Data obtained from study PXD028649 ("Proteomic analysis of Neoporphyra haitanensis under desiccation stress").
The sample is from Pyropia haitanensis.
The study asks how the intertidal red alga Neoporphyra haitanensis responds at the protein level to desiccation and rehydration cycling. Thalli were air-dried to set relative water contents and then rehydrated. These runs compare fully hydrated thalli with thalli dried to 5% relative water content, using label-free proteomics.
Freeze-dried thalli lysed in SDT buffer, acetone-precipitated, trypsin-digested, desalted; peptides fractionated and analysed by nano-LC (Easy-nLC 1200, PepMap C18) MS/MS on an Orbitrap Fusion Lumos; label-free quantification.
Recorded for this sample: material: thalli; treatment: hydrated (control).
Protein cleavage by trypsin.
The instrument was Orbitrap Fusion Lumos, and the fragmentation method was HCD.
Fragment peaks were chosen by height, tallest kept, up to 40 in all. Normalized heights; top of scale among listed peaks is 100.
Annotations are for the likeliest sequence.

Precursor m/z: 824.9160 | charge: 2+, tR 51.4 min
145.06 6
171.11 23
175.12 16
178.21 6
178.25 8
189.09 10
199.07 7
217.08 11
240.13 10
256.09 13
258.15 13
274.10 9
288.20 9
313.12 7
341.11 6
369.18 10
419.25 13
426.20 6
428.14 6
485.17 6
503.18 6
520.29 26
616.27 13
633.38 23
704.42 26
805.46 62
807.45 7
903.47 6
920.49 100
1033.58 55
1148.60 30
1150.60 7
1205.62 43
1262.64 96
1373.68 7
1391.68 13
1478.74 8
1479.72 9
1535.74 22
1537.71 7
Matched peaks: 145.06: internal-GS, 171.11: b_2, 175.12: y_1, 189.09: internal-SE-CO, 199.07: internal-SE-H2O, 217.08: internal-SE, 240.13: b_3-H2O, 256.09: internal-GSE-H2O, 258.15: b_3, 274.10: internal-GSE, 288.20: y_2, 369.18: b_4-H2O, 419.25: y_3, 426.20: b_5-H2O, 520.29: y_4, 616.27: b_7, 633.38: y_5, 704.42: y_6, 805.46: y_7, 903.47: y_8-NH3, 920.49: y_8, 1033.58: y_9, 1148.60: y_10, 1205.62: y_11, 1262.64: y_12, 1373.68: y_13-H2O, 1391.68: y_13, 1535.74: y_15
Sequence: IGSEGGDIDTALTMLR
Confidence in the match: near certain, 99%
Mods: none
Calculated mass: 1647.8138 Da
Matched intensity: 89%
Bonds covered: 15 of 15
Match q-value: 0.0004
Protein: Uncharacterized protein (I4F81_006538, A0ACC3C123)
Position in protein: 229-244
Neutral mass: 1647.817 Da
Residues whose order the peaks leave open: none